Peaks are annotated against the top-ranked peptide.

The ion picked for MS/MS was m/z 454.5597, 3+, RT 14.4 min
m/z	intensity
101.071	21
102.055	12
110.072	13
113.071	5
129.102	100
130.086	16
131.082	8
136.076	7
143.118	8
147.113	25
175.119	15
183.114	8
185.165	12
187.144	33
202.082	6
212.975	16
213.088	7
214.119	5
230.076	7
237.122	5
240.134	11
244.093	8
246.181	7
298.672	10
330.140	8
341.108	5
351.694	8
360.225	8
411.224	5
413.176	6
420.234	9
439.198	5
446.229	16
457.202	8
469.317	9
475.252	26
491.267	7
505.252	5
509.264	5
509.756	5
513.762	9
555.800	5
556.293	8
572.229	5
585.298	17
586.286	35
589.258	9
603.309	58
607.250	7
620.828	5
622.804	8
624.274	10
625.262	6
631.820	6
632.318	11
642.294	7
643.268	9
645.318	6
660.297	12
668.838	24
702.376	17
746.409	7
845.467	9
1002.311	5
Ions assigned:
y1 +K	147.113
y2 +V	246.181
y3 +N	360.225
y4 +D	475.252
y5 +Q	603.309
y6 +V	702.376
y6 2+	351.694
b2 +SN	202.082
b3 +Q	330.140
b6 +TTG	589.258
b7 +A	660.297
y1-H2O	129.102
y1-NH3	130.086
y5-H2O	585.298
y5-NH3	586.286
b4-H2O	413.176
b6-NH3	572.229
b7-NH3	643.268
internal VQDN	457.202
imm. Q	101.071
Likeliest peptide: SNQTTGAVQDNVK
Conf.: near certain, 99%
Other possibilities: -
Mods: none; Chemical formula: C54H92N18O23; Precursor error: -0.7 ppm; Matched intensity: 50%; Cleavages seen: 9 of 12; From protein: Aquaporin-1 (AQP1, P47865)

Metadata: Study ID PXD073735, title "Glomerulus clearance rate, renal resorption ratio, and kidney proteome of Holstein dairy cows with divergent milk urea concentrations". Taxon: Bos taurus. Sample details: strain: German Holstein; material: kidney cortex and medulla; medium: total mixed ration, 15% crude protein. Cleavage enzyme: trypsin. These spectra were measured on Q Exactive HF.